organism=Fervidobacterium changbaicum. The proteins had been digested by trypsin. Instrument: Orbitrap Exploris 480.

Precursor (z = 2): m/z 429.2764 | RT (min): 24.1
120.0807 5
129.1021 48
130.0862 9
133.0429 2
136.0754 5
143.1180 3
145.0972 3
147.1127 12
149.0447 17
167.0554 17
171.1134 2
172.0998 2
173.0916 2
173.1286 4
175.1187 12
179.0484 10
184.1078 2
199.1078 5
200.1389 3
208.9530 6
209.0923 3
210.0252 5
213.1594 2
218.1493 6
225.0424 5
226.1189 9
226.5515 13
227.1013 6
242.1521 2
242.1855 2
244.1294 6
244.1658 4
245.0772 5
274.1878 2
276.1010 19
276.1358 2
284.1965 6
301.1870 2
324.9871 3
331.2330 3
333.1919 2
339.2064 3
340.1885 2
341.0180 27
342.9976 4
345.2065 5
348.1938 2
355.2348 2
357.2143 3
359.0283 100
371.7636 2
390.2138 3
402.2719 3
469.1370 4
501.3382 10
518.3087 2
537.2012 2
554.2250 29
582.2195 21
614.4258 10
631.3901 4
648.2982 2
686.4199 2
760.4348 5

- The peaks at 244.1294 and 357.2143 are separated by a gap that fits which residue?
  A gap of 113.0849 fits leucine or isoleucine (L/I), residue mass 113.0841.

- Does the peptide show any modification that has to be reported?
  Nope.

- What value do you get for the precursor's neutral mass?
  Subtract 1.00728 from the m/z and multiply the result by 2: 856.538 Da.

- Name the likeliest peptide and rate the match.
    DKIVALAK (confidence 0.99)

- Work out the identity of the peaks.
  129.10 (y(1)-H2O) | 130.09 (y(1)-NH3) | 147.11 (y(1)) | 200.14 (y(2)-H2O) | 218.15 (y(2)) | 226.12 (b(2)-H2O) | 227.10 (b(2)-NH3) | 244.13 (b(2)) | 331.23 (y(3)) | 339.21 (b(3)-H2O) | 340.19 (b(3)-NH3) | 357.21 (b(3)) | 371.76 (y(7) 2+) | 402.27 (y(4)) | 501.34 (y(5)) | 614.43 (y(6))
Probable co-eluting peptide: PELKGWK, 2+, precursor 429.25. Ions: 333.19 (y(2)) | 390.21 (y(3)) | 518.31 (y(4)) | 631.39 (y(5)) | 760.43 (y(6))